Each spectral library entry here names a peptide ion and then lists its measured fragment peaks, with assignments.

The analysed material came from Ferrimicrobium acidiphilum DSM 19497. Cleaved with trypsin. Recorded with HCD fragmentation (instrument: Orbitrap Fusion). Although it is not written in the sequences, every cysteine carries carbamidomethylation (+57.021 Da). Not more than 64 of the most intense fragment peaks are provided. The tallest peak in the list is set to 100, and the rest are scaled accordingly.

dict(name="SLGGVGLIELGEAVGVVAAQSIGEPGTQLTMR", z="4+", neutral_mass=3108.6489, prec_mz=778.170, msms=[(1550.875, 3, "b17"), (1488.747, 3, "y14"), (1451.825, 6, "b16"), (1417.707, 4, "y13"), (1353.743, 10, "b15 isotope"), (1352.746, 9, "b15"), (1295.721, 5, "b14"), (1289.656, 13, "y12"), (1202.624, 10, "y11"), (1196.651, 22, "b13"), (1178.641, 8, "b13-H2O"), (1125.615, 14, "b12"), (1089.537, 56, "y10"), (1071.525, 6, "y10-H2O"), (1066.573, 5), (1032.523, 8, "y9"), (996.550, 7), (962.534, 5), (955.021, 4), (939.543, 8, "b10"), (912.479, 7), (908.484, 3), (903.474, 100, "y8"), (885.462, 5, "y8-H2O"), (882.495, 3), (826.467, 9, "b9"), (811.460, 5), (808.453, 4, "b9-H2O"), (806.423, 8, "y7"), (783.432, 6), (776.449, 6), (775.947, 3), (756.396, 4), (749.398, 4, "y6"), (730.448, 5), (726.411, 10), (712.391, 6), (708.409, 4), (697.423, 6, "b8"), (679.419, 3, "b8-H2O"), (676.878, 5), (657.319, 3), (648.867, 3), (648.352, 9, "y5"), (613.332, 3), (598.832, 8), (586.282, 3), (584.339, 8, "b7"), (566.332, 3, "b7-H2O"), (563.312, 5), (520.289, 5, "y4"), (452.239, 54, "y8 2+"), (443.233, 7, "y8-H2O 2+"), (414.235, 6, "b5"), (407.205, 6, "y3"), (398.240, 4), (396.226, 3, "b5-H2O"), (386.240, 4, "a5"), (327.201, 4, "int. LGGV"), (300.155, 3, "int. ELG"), (201.123, 4, "b2"), (187.070, 5, "int. GE"), (173.382, 5), (173.127, 7, "a2")])
Confidence in the match: 99%

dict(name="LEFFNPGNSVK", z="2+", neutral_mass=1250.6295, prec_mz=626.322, msms=[(1138.555, 13, "y10"), (1120.523, 5), (1018.481, 3), (1009.511, 90, "y9"), (992.488, 4, "y9-NH3"), (950.818, 3), (873.415, 5), (862.442, 47, "y8"), (849.422, 4), (832.412, 3), (830.404, 5), (715.374, 50, "y7"), (698.349, 7, "y7-NH3"), (697.365, 5, "y7-H2O"), (644.335, 3), (601.330, 100, "y6"), (504.273, 4, "y5"), (437.217, 5), (416.224, 4), (409.186, 7, "int. FFN"), (390.202, 16, "b3"), (358.189, 2, "y7 2+"), (356.156, 4, "int. PGNS"), (349.675, 2, "y7-NH3 2+"), (333.213, 3, "y3"), (301.167, 3, "y6 2+"), (295.144, 4, "int. FF"), (291.343, 3), (277.118, 4, "int. EF"), (276.528, 3), (271.308, 2), (269.124, 4, "int. NPG"), (267.148, 16, "int. FF-CO"), (262.118, 4, "int. FN"), (249.122, 2, "int. EF-CO"), (243.133, 54, "b2"), (215.138, 40, "a2"), (203.260, 3), (197.127, 3), (196.881, 2), (196.316, 3), (173.396, 35), (138.693, 2), (127.320, 2), (120.080, 22, "F immonium")])
Confidence in the match: 99%